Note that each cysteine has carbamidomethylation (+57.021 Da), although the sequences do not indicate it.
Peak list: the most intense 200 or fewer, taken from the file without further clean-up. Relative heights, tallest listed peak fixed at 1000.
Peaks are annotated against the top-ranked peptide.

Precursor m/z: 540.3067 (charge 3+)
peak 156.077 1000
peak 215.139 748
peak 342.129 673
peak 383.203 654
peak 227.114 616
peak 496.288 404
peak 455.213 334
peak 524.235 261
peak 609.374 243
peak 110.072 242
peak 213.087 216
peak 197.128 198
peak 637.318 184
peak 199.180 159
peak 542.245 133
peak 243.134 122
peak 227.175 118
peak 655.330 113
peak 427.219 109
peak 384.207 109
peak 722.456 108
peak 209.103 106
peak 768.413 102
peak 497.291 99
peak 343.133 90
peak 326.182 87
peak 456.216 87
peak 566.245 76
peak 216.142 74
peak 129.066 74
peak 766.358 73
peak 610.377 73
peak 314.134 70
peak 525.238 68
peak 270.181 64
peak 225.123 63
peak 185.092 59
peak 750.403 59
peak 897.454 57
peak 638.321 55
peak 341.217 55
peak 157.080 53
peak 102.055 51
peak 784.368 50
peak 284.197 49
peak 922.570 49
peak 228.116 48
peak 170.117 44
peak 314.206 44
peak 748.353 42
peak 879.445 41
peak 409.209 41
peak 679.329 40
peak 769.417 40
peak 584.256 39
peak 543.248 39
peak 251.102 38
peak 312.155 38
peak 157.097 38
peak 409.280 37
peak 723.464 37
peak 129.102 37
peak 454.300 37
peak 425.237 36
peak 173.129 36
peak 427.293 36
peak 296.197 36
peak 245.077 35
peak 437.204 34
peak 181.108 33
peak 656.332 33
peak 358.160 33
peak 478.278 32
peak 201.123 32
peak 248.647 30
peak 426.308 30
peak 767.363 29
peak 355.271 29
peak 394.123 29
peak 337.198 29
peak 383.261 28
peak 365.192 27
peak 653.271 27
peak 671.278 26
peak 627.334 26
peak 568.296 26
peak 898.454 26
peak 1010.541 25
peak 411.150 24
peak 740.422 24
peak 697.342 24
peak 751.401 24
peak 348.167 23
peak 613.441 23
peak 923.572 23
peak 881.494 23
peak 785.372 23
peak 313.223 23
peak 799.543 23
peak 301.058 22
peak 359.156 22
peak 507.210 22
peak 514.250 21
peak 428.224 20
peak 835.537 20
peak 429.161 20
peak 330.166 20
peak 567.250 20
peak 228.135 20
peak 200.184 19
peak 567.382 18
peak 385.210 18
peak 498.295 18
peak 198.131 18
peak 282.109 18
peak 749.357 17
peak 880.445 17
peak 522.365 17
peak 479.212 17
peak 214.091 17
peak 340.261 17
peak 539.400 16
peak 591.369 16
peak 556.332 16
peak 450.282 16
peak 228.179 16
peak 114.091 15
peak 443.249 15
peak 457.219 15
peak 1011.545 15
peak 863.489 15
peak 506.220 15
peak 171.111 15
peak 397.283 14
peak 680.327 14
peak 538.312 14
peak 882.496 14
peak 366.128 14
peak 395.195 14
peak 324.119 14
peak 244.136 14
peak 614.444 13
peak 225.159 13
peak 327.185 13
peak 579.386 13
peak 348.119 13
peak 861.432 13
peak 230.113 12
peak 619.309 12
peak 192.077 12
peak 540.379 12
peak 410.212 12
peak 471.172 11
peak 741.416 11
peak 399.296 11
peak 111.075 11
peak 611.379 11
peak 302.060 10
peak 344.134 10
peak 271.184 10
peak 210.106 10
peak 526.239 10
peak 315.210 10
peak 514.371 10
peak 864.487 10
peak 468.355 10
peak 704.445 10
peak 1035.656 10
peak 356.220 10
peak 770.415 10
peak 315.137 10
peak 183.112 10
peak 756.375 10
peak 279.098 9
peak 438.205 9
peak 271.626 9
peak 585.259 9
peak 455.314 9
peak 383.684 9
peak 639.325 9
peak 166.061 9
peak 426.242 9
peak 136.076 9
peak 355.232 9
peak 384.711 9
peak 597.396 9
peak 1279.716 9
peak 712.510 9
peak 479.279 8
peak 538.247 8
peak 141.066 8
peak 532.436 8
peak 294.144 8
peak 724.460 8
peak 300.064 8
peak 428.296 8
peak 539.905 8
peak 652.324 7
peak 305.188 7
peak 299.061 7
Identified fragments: a1 102.055; immonium H 110.072; immonium H 13C 111.075; int(GV-28) 129.102; y1 156.077; y1 13C 157.080; int(GV) 157.097; int(LG) 171.111; int(IS-28) 173.129; int(IS-18) 183.112; int(PD-28) 185.092; int(IL-28) 199.180; int(IL-28) 13C 200.184; int(IS) 201.123; y2-18 209.103; y2-18 13C 210.106; int(PD) 213.087; int(PD) 13C 214.091; a2 215.139; a2 13C 216.142; b2-18 225.123; y2 227.114; int(IL) 227.175; y2 13C 228.116; int(GVA) 228.135; int(IL) 13C 228.179; b2 243.134; b2 13C 244.136; int(DE) 245.077; y5^2 248.647; int(LGV) 270.181; int(LGV) 13C 271.184; int(LLG) 284.197; int(ISI-18) 296.197; y6^2 305.188; int(EIS-18) 312.155; int(ISI) 314.206; int(ISI) 13C 315.210; int(PDE-18) 324.119; y3 326.182; y3 13C 327.185; int(EIS) 330.166; int(ILL) 340.261; int(LGVA) 341.217; int(PDE) 342.129; int(PDE) 13C 343.133; int(PDE) 13C2 344.134; int(DEI) 358.160; y4-18 365.192; y4 383.203; y4 13C 384.207; y4 13C2 385.210; int(LLLG) 397.283; a4 427.219; int(ISIL) 427.293; a4 13C 428.224; int(ISIL) 13C 428.296; b4-18 437.204; b4-18 13C 438.205; int(EISI) 443.249; b4 455.213; b4 13C 456.216; b4 13C2 457.219; y5 496.288; y14^3 497.291; int(PDEIS) 542.245; int(PDEIS) 13C 543.248; b5-18 566.245; b5-18 13C 567.250; b5 584.256; b5 13C 585.259; y6 609.374; y6 13C 610.377; y6 13C2 611.379; int(PDEISI) 655.330; int(PDEISI) 13C 656.332; b6-18 679.329; b6-18 13C 680.327; b6 697.342; y7 722.456; y7 13C 723.464; a7 756.375; b7-18 766.358; b7-18 13C 767.363; b7 784.368; b7 13C 785.372; y8 835.537; b8-18 879.445; b8-18 13C 880.445; b8 897.454; b8 13C 898.454; y9 922.570; y9 13C 923.572; b9 1010.541; b9 13C 1011.545; y10 1035.656; y12 1279.716
Candidate: EIPDEISILLLGVAH 0.99
Elemental formula: C74H123N17O23
Monoisotopic mass: 1617.8978 Da
Share of listed intensity explained: 76%
Backbone bonds with an ion: 14 of 14
Species: Homo sapiens
Residues the ladder does not order: none

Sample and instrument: Origin (species): Homo sapiens. Sample details: material: cerebrospinal fluid; method: label-free nanoLC-MS/MS, Q Exactive DDA Top12. Fragmentation mode: HCD.